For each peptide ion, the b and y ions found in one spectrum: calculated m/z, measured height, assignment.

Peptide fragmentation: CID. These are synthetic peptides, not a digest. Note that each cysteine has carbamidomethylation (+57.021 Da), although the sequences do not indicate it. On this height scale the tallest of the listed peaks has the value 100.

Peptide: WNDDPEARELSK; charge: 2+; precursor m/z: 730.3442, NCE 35
234.145 / 2 y2,
301.130 / 8 b2,
347.229 / 3 y3,
352.208 / 2 y6 2+,
416.156 / 4 b3,
465.256 / 17 y8 2+,
476.271 / 2 y4,
522.770 / 14 y9 2+,
531.183 / 30 b4,
557.233 / 1 b9 2+,
580.283 / 8 y10 2+,
613.775 / 2 b10 2+,
628.236 / 2 b5,
632.373 / 3 y5,
637.305 / 8 y11 2+,
657.291 / 3 b11 2+,
703.410 / 11 y6,
757.279 / 4 b6,
828.316 / 1 b7,
832.452 / 2 y7,
929.505 / 100 y8,
984.417 / 2 b8,
1044.532 / 16 y9,
1113.460 / 6 b9,
1159.559 / 7 y10,
1226.544 / 13 b10,
1273.602 / 1 y11,
1313.576 / 6 b11

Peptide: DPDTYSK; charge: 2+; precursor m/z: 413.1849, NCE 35
147.113 / 8 y1,
213.087 / 33 b2,
234.145 / 16 y2,
307.145 / 2 y5 2+,
328.114 / 22 b3,
355.671 / 100 y6 2+,
397.208 / 22 y3,
429.162 / 8 b4,
498.256 / 32 y4,
592.225 / 7 b5,
613.283 / 92 y5,
679.257 / 11 b6,
710.336 / 4 y6

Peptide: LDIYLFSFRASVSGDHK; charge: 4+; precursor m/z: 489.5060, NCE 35
147.113 / 3 y1,
152.745 / 1 y4 3+,
200.103 / 3 y3 2+,
229.118 / 54 b2,
267.468 / 2 y8 3+,
272.130 / 9 y5 2+,
284.172 / 9 y2,
319.502 / 3 y9 3+,
342.202 / 23 b3,
365.180 / 2 y7 2+,
368.525 / 5 y10 3+,
397.535 / 16 y11 3+,
399.199 / 7 y3,
400.698 / 5 y8 2+,
446.558 / 37 y12 3+,
456.220 / 11 y4,
478.749 / 43 y9 2+,
484.253 / 1 y13 3+,
505.266 / 12 b4,
543.252 / 17 y5,
552.283 / 13 y10 2+,
595.799 / 49 y11 2+,
603.637 / 11 b16 3+,
613.832 / 3 b10 2+,
614.644 / 68 y16 3+,
618.350 / 18 b5,
642.321 / 12 y6,
657.348 / 7 b11 2+,
669.333 / 100 y12 2+,
706.882 / 5 b12 2+,
725.875 / 69 y13 2+,
729.353 / 3 y7,
750.398 / 2 b13 2+,
765.418 / 8 b6,
800.390 / 3 y8,
807.407 / 29 y14 2+,
836.422 / 1 b15 2+,
852.450 / 2 b7,
904.952 / 1 b16 2+,
921.463 / 1 y16 2+,
956.491 / 1 y9,
999.519 / 1 b8,
1155.620 / 1 b9,
1226.657 / 1 b10,
1313.689 / 1 b11

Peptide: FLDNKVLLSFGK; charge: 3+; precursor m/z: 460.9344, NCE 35
147.113 / 1 y1,
176.105 / 1 y3 2+,
204.134 / 1 y2,
219.621 / 1 y4 2+,
261.160 / 18 b2,
276.163 / 8 y5 2+,
309.666 / 1 b5 2+,
332.705 / 6 y6 2+,
351.203 / 8 y3,
359.200 / 10 b6 2+,
376.187 / 7 b3,
382.239 / 2 y7 2+,
415.742 / 22 b7 2+,
438.235 / 34 y4,
446.287 / 2 y8 2+,
472.284 / 4 b8 2+,
490.230 / 1 b4,
503.308 / 20 y9 2+,
515.800 / 3 b9 2+,
551.319 / 50 y5,
560.822 / 100 y10 2+,
589.334 / 1 b10 2+,
617.364 / 26 y11 2+,
617.845 / 26 b11 2+,
618.325 / 12 b5,
664.403 / 21 y6,
717.393 / 14 b6,
763.471 / 3 y7,
830.477 / 8 b7,
891.566 / 1 y8,
943.561 / 1 b8,
1030.593 / 1 b9,
1120.636 / 1 y10

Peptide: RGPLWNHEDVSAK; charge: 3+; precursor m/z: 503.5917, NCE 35
147.113 / 2 y1,
153.095 / 1 y3 2+,
156.095 / 1 b3 2+,
212.637 / 1 b4 2+,
214.130 / 1 b2,
218.150 / 4 y2,
260.142 / 1 y5 2+,
305.182 / 5 y3,
311.183 / 1 b3,
362.698 / 1 b6 2+,
393.193 / 26 y7 2+,
404.250 / 40 y4,
424.267 / 24 b4,
431.228 / 15 b7 2+,
450.215 / 10 y8 2+,
495.749 / 18 b8 2+,
519.277 / 12 y5,
543.254 / 3 y9 2+,
553.262 / 100 b9 2+,
599.796 / 1 y10 2+,
602.797 / 13 b10 2+,
610.346 / 14 b5,
646.313 / 22 b11 2+,
648.320 / 33 y6,
648.323 / 33 y11 2+,
676.833 / 5 y12 2+,
681.831 / 19 b12 2+,
724.389 / 25 b6,
785.379 / 17 y7,
861.448 / 3 b7,
899.422 / 4 y8,
990.490 / 1 b8,
1085.501 / 1 y9,
1105.517 / 1 b9,
1204.586 / 1 b10

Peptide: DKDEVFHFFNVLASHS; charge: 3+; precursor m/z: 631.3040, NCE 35
180.082 / 1 b3 2+,
201.093 / 16 y4 2+,
243.109 / 7 y2,
244.129 / 6 b2,
294.137 / 1 b5 2+,
307.169 / 1 y6 2+,
330.141 / 8 y3,
359.156 / 5 b3,
364.190 / 2 y7 2+,
401.178 / 13 y4,
436.201 / 21 b7 2+,
437.725 / 3 y8 2+,
488.199 / 5 b4,
509.735 / 14 b8 2+,
511.259 / 6 y9 2+,
514.262 / 33 y5,
579.788 / 32 y10 2+,
583.269 / 15 b9 2+,
587.267 / 48 b5,
613.330 / 80 y6,
640.291 / 7 b10 2+,
653.322 / 13 y11 2+,
689.825 / 31 b11 2+,
702.857 / 11 y12 2+,
727.373 / 22 y7,
734.336 / 14 b6,
746.367 / 18 b12 2+,
767.378 / 28 y13 2+,
781.886 / 18 b13 2+,
824.891 / 100 y14 2+,
825.402 / 100 b14 2+,
871.394 / 11 b7,
874.442 / 22 y8,
893.931 / 25 b15 2+,
1018.463 / 4 b8,
1021.510 / 16 y9,
1158.569 / 2 y10,
1165.531 / 2 b9,
1279.574 / 1 b10,
1305.637 / 1 y11,
1378.643 / 1 b11,
1491.727 / 1 b12